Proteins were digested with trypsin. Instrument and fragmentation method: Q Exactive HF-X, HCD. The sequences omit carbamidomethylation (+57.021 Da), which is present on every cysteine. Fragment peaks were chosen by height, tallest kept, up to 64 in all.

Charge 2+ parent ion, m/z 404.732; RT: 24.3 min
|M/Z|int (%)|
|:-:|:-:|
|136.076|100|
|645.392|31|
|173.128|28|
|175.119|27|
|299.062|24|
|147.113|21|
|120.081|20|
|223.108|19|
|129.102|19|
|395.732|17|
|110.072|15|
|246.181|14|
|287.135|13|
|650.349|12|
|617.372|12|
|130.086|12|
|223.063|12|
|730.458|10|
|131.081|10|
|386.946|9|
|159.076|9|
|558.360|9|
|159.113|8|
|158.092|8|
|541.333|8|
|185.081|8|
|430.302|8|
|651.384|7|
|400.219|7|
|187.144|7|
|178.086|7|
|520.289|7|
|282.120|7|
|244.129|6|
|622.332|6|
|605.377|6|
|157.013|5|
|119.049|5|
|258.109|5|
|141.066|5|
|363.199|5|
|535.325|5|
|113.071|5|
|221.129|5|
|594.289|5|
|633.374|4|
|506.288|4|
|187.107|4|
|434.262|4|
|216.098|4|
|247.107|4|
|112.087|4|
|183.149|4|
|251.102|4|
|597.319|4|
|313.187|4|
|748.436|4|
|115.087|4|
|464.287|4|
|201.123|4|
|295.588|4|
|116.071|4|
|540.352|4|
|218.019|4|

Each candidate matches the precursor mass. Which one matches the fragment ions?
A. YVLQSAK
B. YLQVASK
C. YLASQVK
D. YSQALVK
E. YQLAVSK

It is D, YSQALVK. Number of matched b and y ions: 2 for A, 2 for B, 3 for C, 6 for D and 2 for E.

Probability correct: 0.99
Assigned peaks:
  136.08 immonium Y
  645.39 y(6)
  147.11 y(1)
  223.11 a(2)
  129.10 y(1)-H2O
  246.18 y(2)
  287.14 int SQA
  130.09 y(1)-NH3
  558.36 y(5)
  541.33 y(5)-NH3
  430.30 y(4)
  400.22 int SQAL
  251.10 b(2)
  313.19 int QAL